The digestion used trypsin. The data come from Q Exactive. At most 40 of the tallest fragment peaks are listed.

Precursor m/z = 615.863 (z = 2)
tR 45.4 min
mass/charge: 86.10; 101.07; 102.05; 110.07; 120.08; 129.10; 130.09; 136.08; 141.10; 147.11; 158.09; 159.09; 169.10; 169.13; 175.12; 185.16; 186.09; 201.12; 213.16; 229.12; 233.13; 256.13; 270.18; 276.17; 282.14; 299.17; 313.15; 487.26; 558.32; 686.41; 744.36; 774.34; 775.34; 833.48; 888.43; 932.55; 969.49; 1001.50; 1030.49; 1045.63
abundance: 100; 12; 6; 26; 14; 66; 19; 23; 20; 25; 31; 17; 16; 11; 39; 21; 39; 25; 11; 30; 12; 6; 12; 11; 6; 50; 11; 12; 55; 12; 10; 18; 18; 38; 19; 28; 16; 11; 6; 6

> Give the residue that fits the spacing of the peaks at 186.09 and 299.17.
The residue matching the gap of 113.08 is leucine or isoleucine (L/I), residue mass 113.08.

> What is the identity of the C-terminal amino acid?
Lysine, written K.

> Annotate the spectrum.
147.11 [y1 +K]; 558.32 [y5]; 686.41 [y6 +K]; 833.48 [y7 +F]; 932.55 [y8 +V]; 1045.63 [y9 +L]; 186.09 [b2 +NA]; 299.17 [b3 +L]; 129.10 [y1-H2O]; 130.09 [y1-NH3]; 282.14 [b3-NH3]; 158.09 [a2]; 185.16 [int LV-CO]; 213.16 [int LV]; 276.17 [int FK]; 313.15 [int PTN]; 86.10 [Imm-L/I]; 120.08 [Imm-F]

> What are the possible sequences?
NALVFKPTNVK - 0.99

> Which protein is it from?
Uncharacterized protein (MEDL_53776, A0A8S3U5J2), residues 468 to 478; number of other genes with the same peptide: 1.

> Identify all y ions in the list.
y1, y5, y6, y7, y8 and y9.

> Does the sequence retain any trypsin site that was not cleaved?
None.